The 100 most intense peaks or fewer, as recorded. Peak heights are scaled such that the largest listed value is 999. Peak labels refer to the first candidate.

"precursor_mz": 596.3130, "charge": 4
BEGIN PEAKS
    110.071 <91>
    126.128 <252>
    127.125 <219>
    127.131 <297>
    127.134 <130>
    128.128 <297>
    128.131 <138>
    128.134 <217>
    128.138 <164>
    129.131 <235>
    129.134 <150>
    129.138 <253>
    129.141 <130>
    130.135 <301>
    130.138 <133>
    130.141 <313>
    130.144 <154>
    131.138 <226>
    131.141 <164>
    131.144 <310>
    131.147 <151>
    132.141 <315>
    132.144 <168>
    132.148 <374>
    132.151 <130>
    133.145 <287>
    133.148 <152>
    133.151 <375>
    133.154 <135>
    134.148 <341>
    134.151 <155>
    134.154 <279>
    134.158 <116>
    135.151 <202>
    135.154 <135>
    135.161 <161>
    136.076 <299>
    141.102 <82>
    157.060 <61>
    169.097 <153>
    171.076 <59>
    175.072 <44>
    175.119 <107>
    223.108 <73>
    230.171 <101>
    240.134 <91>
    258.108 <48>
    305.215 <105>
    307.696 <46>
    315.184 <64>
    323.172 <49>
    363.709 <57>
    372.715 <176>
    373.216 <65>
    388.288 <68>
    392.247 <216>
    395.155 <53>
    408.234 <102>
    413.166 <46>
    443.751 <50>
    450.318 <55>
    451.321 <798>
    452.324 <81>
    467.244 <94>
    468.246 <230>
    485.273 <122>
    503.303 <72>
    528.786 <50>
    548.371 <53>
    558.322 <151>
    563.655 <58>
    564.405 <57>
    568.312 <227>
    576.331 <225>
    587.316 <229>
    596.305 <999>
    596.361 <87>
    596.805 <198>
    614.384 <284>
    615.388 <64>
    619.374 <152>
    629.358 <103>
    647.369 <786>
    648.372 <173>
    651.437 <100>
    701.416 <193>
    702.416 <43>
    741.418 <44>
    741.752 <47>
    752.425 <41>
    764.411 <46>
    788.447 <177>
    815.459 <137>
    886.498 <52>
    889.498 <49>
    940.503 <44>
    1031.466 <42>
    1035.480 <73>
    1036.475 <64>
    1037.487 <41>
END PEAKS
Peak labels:
mz,ion
451.32,y1
614.38,y2
307.70,y2²⁺
701.42,y3
788.45,y4
889.50,y5
392.25,b1
576.33,b3
647.37,b4
815.46,b6
886.50,b7
558.32,b3-H2O
629.36,b4-H2O
619.37,a4
141.10,int(AP-CO)
157.06,int(SS-H2O)
169.10,int(AP)
175.07,int(SS)
240.13,int(APA)
136.08,imm. Y
305.22,whole tag
126.13,reporter
127.13,reporter
127.13,reporter
127.13,reporter
128.13,reporter
128.13,reporter
128.13,reporter
128.14,reporter
129.13,reporter
129.13,reporter
129.14,reporter
129.14,reporter
130.14,reporter
130.14,reporter
130.14,reporter
130.14,reporter
131.14,reporter
131.14,reporter
131.14,reporter
131.15,reporter
132.14,reporter
132.14,reporter
132.15,reporter
132.15,reporter
133.15,reporter
133.15,reporter
133.15,reporter
133.15,reporter
134.15,reporter
134.15,reporter
134.15,reporter
134.16,reporter
135.15,reporter
135.15,reporter
135.16,reporter
452.32,y1 iso1
615.39,y2 iso1
648.37,b4 iso1
702.42,y3 iso1
Likeliest peptide: [TMTpro]-SPSAPAATSSASSSTSSYK[TMTpro]
How sure: confident, 99%
Precursor mass error: +0.9 ppm; Explained intensity: 74%; From protein: Leucine-rich repeat-containing protein 41 (LRRC41, Q15345); Measured neutral mass: 2381.223 Da

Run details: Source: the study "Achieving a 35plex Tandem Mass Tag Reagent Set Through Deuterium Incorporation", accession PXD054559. Sample from Homo sapiens. Experimental condition: material: cells. The digest was prepared with trypsin. Precursor fragmentation: HCD.